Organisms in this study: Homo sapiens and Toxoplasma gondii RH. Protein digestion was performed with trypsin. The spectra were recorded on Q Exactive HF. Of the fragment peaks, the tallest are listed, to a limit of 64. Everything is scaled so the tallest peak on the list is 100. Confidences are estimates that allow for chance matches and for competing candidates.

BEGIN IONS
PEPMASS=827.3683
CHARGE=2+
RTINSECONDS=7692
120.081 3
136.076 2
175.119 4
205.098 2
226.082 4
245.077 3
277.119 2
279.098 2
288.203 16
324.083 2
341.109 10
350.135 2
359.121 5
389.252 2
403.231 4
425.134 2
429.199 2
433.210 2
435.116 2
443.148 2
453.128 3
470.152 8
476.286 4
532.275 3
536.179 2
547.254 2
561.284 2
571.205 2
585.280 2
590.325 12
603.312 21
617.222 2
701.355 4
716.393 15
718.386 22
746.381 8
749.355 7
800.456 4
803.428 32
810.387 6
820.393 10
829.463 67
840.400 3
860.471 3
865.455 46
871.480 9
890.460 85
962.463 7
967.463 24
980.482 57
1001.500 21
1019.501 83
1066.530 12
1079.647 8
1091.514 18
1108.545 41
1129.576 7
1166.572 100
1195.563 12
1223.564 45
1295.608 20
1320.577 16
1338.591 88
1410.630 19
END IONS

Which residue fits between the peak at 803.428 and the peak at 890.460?
The gap amounts to 87.032; the matching residue is serine (S) at residue mass 87.032.

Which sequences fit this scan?
ENDEFESSIAEDLR
Reliability: 0.99

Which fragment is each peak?
m/z 1166.572: y_10
m/z 890.460: y_8
m/z 1019.501: y_9
m/z 803.428: y_7
m/z 603.312: y_5
m/z 1001.500: y_9-H2O
m/z 1295.608: y_11
m/z 1410.630: y_12
m/z 288.203: y_2
m/z 716.393: y_6
m/z 341.109: b_3-H2O
m/z 470.152: b_4-H2O
m/z 359.121: b_3
m/z 175.119: y_1
m/z 403.231: y_3
m/z 226.082: b_2-H2O
m/z 120.081: imm(F)
m/z 532.275: y_4
m/z 245.077: internal-DE
m/z 617.222: b_5-H2O
m/z 429.199: internal-IAED
m/z 277.119: internal-EF

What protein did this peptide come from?
glutamate--tRNA ligase (TGVEG_263870, V4YUG0, Toxoplasma gondii), residues 343 to 356 (shared; other genes: 1).

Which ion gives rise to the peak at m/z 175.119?
Identity of m/z 175.119: y_1 - the last residue (R), charge 1+.

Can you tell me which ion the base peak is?
The ion y_10 accounts for m/z 1166.572: the last 10 residues (FESSIAEDLR), charge 1+.